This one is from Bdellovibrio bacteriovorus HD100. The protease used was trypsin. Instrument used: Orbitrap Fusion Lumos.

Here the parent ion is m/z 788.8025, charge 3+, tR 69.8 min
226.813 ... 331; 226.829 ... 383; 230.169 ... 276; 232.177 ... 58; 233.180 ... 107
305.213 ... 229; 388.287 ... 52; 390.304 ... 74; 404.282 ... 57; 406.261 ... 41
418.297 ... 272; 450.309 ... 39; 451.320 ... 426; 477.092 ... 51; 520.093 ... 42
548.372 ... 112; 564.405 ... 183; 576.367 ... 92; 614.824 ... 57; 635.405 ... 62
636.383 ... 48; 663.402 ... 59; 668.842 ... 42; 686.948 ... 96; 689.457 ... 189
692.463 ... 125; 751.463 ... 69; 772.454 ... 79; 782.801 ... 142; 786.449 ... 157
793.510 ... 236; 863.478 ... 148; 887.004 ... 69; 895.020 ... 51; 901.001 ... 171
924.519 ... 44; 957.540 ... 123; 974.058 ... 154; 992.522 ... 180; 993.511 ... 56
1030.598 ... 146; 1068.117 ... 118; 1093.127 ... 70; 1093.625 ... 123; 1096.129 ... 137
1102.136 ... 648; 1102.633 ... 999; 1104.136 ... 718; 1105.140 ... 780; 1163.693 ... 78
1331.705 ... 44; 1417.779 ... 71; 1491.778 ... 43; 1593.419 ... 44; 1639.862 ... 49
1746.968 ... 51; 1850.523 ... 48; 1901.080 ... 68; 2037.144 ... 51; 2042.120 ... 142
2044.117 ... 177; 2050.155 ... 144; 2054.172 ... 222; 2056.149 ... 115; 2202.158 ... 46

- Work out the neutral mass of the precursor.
  A neutral mass of 2363.386 Da follows from (m/z − 1.00728) × 3.

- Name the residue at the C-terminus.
  Lysine (K).

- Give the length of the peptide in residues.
  Residue count: 13.

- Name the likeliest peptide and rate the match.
  (+304.21)-LGTSAEEFK(+304.21)TQLK(+304.21) 0.99

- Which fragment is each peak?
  [(305.21, "tag ion"), (390.30, "a1"), (418.30, "b1"), (451.32, "y1"), (548.37, "a3"), (564.41, "y2"), (576.37, "b3"), (635.41, "a4"), (663.40, "b4"), (686.95, "y6++"), (692.46, "y3"), (751.46, "y7++"), (782.80, "prec-H2O+++"), (786.45, "b9++"), (793.51, "y4"), (863.48, "b6"), (895.02, "y10++"), (901.00, "b11++"), (957.54, "b12++"), (974.06, "y12++"), (992.52, "b7")]

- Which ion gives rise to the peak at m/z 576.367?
  Assignment for m/z 576.367: b3, i.e. the first 3 residues (LGT), charge 1+.

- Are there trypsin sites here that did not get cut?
  1 in total, after K9.

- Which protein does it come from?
  Ribonuclease Y 2 (rny2, Q6ML54), residues 150 to 162.